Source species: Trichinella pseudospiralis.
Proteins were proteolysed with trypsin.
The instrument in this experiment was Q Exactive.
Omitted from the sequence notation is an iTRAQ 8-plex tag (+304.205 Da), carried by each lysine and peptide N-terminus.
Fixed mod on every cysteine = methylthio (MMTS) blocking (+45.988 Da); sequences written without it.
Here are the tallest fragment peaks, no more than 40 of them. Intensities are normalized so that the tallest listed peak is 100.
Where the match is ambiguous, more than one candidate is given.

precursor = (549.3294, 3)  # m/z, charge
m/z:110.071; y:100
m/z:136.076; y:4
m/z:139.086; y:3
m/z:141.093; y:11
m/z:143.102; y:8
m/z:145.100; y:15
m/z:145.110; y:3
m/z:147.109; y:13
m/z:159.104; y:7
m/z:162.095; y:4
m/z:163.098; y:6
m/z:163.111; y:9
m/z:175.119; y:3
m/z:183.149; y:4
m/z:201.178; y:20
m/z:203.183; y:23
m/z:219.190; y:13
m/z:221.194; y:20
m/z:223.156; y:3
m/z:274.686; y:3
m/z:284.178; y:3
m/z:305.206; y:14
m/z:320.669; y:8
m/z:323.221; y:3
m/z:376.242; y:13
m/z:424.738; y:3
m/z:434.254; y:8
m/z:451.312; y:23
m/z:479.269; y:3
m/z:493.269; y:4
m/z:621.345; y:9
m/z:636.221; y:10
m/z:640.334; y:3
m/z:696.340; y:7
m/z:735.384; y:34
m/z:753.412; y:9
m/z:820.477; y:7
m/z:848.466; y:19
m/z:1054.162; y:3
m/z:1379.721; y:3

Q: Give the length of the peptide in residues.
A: Peptide length = 10 residues.

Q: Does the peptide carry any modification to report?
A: No modifications to list.

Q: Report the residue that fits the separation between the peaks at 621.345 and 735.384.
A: Between the peaks lies a gap of 114.039, matching asparagine (N), for which the residue mass is 114.043.

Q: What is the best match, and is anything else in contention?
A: ASSANLHLPK [almost certain]

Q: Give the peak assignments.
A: [(110.071, "imm. H"), (735.384, "b5"), (451.312, "y1"), (848.466, "b6"), (376.242, "b1"), (621.345, "b4"), (820.477, "a6"), (493.269, "b7²⁺"), (274.686, "y2²⁺")]

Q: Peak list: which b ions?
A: b1, b4, b5, b6 and b7.

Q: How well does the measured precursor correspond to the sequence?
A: The expected m/z is 549.3330, making the error -6.6 ppm.

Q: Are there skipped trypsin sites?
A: None present.